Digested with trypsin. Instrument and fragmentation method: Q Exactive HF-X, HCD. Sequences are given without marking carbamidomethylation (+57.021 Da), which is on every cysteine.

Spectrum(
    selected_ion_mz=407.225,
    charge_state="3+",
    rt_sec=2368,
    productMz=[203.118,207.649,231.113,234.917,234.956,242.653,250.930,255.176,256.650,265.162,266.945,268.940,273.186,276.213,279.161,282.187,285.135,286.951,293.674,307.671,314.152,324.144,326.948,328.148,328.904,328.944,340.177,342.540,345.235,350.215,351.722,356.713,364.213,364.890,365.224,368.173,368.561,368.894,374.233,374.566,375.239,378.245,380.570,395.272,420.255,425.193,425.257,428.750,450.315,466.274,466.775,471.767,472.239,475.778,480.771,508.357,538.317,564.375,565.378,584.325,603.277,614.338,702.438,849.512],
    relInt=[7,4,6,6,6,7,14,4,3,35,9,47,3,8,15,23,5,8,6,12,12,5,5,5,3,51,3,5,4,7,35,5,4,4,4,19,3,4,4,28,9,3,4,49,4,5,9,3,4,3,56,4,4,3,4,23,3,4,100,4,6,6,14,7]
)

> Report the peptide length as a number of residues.
It has 10 residues.

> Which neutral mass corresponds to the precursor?
1218.653 Da, where the mass equals 3 times (m/z − 1.00728).

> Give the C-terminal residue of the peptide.
R, arginine.

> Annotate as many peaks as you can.
282.19,y2 +TR[Label:13C(6)]
395.27,y3 +L
508.36,y4 +L
565.38,y5 +G
702.44,y6 +H
351.72,y6++
849.51,y7 +F
425.26,y7++
328.15,b5++
265.16,y2-NH3
378.25,y3-NH3
466.78,y8-H3PO4++
273.19,b3-H3PO4
420.26,b4-H3PO4
279.16,b5-H3PO4++
614.34,b6-H3PO4
307.67,b6-H3PO4++
364.21,b7-H3PO4++
374.57,parent-H3PO4+++
285.14,int FH

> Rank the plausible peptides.
GK[Label:2H(4)]T[Phospho]FHGLLTR[Label:13C(6)]
Chance of being right: 99%
Also possible: -